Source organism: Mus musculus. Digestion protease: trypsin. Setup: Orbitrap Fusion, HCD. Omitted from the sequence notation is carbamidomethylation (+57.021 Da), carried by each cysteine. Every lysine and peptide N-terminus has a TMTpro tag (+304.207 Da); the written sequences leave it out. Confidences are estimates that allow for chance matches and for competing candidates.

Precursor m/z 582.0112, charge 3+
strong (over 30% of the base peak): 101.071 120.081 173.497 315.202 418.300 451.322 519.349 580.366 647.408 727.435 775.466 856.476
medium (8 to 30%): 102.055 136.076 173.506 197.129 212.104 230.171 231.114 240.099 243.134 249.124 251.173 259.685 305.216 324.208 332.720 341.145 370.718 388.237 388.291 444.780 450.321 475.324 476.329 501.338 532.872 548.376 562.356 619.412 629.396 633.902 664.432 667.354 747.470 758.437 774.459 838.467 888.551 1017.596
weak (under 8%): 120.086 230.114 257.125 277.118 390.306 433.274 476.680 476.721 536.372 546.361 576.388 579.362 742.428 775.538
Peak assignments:
immonium Q 101.07
immonium E 102.06
immonium F 120.08
TQ-H2O internal 212.10
TQ internal 230.11
LE internal 243.13
EF-CO internal 249.12
QQ internal 257.13
EF internal 277.12
cleaved tag 305.22
a1 390.31
b1 418.30
y1 451.32
b2-H2O 501.34
b2 519.35
y2-H2O 562.36
y2 580.37
a3 619.41
b3-H2O 629.40
b3 647.41
y3 727.44
a4 747.47
b4-NH3 758.44
b4 775.47
y4-H2O 838.47
y4 856.48
b5 888.55
b6 1017.60
Putative peptide: LTQQLEFEK
P(correct): 99%
Runners-up: none found
Formula: C67[13C]14H132N14[15N]4O23; Theoretical neutral mass: 1743.0064 Da; Precursor error: +3.1 ppm; Share of listed intensity explained: 62%; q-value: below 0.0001; Protein's organism: Mus musculus; Order not fixed by the main ion series: none